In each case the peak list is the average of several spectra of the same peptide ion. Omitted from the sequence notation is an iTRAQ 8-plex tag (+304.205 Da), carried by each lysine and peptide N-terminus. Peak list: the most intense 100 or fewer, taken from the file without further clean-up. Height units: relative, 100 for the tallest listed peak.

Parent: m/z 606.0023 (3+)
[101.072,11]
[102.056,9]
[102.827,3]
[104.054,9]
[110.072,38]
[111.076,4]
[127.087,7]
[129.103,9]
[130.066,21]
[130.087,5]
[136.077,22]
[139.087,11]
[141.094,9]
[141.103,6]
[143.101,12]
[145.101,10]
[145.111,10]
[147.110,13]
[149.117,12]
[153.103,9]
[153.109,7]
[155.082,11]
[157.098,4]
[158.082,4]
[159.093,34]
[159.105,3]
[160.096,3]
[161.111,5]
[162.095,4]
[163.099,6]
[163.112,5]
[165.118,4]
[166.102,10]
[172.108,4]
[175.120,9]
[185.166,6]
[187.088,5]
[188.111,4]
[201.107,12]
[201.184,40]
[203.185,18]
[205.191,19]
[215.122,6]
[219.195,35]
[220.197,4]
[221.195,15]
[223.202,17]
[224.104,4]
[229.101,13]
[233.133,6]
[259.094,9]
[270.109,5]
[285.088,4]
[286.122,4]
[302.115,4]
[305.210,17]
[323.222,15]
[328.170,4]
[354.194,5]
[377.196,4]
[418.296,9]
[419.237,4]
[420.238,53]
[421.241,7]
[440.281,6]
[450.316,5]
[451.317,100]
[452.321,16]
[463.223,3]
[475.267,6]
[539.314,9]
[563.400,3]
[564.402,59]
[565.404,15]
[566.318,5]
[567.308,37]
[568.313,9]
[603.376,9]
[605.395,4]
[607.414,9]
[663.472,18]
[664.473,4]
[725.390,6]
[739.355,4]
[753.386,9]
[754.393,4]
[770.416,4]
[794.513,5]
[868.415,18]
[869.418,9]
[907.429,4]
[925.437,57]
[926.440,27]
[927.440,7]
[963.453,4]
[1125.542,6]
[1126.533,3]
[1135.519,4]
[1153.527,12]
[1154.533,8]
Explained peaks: 451.317 -> y1 +K; 564.402 -> y2 +I; 663.472 -> y3 +V; 794.513 -> y4 +M; 420.238 -> b1 +D; 567.308 -> b2 +F; 753.386 -> b3 +W; 868.415 -> b4 +D; 925.437 -> b5 +G; 1153.527 -> b7 +PM; 907.429 -> b5-H2O; 1135.519 -> b7-H2O; 539.314 -> a2; 725.390 -> a3; 1125.542 -> a7; 270.109 -> internal DGP; 286.122 -> internal GPM; 328.170 -> internal PMV; 104.054 -> imm M; 159.093 -> imm W; 305.210 -> cleaved tag; 160.096 -> imm W M+1; 421.241 -> b1 M+1; 452.321 -> y1 M+1; 565.404 -> y2 M+1; 568.313 -> b2 M+1; 664.473 -> y3 M+1; 754.393 -> b3 M+1; 869.418 -> b4 M+1; 926.440 -> b5 M+1; 927.440 -> b5 M+2; 1126.533 -> a7 M+1; 1154.533 -> b7 M+1
Interpretation: DFWDGPMVIK 99%
Modifications: only the fixed ones
Bond coverage: 9 of 9
Protein match: L-lactate dehydrogenase (lldD, P33232)
Protein's organism: Escherichia coli

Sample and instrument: The analysed material came from Escherichia coli. Fragmentation type: HCD.